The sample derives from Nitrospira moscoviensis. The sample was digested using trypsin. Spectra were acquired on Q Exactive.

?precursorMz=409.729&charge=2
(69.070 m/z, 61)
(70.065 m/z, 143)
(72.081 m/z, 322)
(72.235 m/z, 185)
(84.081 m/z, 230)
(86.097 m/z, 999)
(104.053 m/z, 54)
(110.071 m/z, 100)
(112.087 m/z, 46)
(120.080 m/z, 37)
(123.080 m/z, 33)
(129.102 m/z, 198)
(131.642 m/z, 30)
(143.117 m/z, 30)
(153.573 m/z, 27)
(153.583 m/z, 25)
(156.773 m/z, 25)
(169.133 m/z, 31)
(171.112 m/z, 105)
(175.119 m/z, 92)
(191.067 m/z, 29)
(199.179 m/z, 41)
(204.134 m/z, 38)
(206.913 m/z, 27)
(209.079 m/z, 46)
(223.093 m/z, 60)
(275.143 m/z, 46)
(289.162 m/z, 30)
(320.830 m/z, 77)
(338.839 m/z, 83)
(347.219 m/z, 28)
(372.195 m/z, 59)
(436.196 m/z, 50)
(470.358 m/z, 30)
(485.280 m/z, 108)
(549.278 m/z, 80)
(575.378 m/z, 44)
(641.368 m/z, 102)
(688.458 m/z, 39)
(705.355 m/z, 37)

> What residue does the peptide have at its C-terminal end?
Arginine (R)

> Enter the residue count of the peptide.
The peptide is 8 residues long.

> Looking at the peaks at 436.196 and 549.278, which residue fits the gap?
The gap equals 113.082 and corresponds to leucine or isoleucine (L/I), which has a residue mass of 113.084.

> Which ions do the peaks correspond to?
175.119 -> y1 +R | 289.162 -> y3 +GG | 436.196 -> y4 +M[Oxidation] | 549.278 -> y5 +L | 275.143 -> y5(2+) | 171.112 -> b2 +IG | 372.195 -> y4-CH4SO | 485.280 -> y5-CH4SO | 641.368 -> y7-CH4SO | 143.117 -> a2 | 72.081 -> immonium V | 86.097 -> immonium L/I | 104.053 -> immonium M | 112.087 -> immonium R-NH3

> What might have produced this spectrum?
#1 IGVLM[Oxidation]GGR - 0.99

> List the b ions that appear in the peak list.
b2.